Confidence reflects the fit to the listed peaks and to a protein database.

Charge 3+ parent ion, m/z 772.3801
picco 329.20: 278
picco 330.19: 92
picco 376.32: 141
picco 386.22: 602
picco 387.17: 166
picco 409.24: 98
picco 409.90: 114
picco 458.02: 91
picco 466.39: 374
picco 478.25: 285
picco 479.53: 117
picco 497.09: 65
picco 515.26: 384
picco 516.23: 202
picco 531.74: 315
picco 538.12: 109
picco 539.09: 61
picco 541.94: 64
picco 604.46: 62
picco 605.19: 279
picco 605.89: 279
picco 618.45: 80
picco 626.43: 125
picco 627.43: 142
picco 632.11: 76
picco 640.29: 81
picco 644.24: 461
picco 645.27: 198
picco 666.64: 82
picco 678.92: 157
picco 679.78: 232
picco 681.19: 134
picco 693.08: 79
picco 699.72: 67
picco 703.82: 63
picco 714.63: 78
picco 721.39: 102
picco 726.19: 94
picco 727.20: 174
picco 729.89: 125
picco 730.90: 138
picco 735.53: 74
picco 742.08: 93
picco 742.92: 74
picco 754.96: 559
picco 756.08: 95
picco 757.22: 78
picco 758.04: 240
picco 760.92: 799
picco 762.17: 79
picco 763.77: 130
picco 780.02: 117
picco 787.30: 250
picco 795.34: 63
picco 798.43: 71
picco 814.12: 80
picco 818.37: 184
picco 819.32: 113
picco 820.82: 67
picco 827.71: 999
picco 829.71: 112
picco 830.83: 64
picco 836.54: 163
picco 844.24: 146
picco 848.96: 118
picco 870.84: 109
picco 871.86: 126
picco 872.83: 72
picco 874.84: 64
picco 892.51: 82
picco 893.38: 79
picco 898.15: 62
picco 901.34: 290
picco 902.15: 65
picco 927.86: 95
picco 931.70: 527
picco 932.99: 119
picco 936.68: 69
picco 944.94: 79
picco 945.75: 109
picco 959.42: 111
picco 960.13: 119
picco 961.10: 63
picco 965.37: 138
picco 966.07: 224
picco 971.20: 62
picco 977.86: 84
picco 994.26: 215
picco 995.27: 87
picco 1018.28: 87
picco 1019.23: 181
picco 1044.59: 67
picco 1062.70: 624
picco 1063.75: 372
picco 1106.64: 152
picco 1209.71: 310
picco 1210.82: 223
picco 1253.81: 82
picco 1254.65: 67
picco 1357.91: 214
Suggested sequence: [TMT6plex]-TFPENIMFFDSLEEGPGR (confident)
Molecular formula: C102[13C]4H156N23[15N]O32S | Calculated monoisotopic mass: 2314.1143 Da | Precursor mass error: +1.8 ppm | Matched intensity: 49%
Identified fragments:
- 329.20: y3+
- 386.22: y4+
- 387.17: y4+ isotope
- 466.39: b6++
- 478.25: b2+
- 515.26: y5+
- 531.74: b7++
- 627.43: y11++
- 644.24: y6+
- 645.27: y6+ isotope
- 678.92: b9++
- 693.08: y12++
- 780.02: b11++
- 818.37: b5+
- 819.32: b5+ isotope
- 827.71: b12-H2O++
- 836.54: b12++
- 844.24: y8+
- 870.84: y15++
- 901.34: b13++
- 931.70: b6+
- 959.42: y9+
- 965.37: b14++
- 994.26: b15++
- 1044.59: b7-H2O+
- 1062.70: b7+
- 1063.75: b7+ isotope
- 1106.64: y10+
- 1209.71: b8+
- 1210.82: b8+ isotope

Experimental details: Organism of origin: Paratrimastix pyriformis. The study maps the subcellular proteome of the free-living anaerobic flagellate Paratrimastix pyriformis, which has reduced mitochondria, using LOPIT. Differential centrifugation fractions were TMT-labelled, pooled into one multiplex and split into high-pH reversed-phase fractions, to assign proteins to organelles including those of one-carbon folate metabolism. Proteins were digested with trypsin. Spectra from Orbitrap Fusion, fragmentation method CID. Low-resolution MS/MS; allow 0.5 m/z on fragment masses.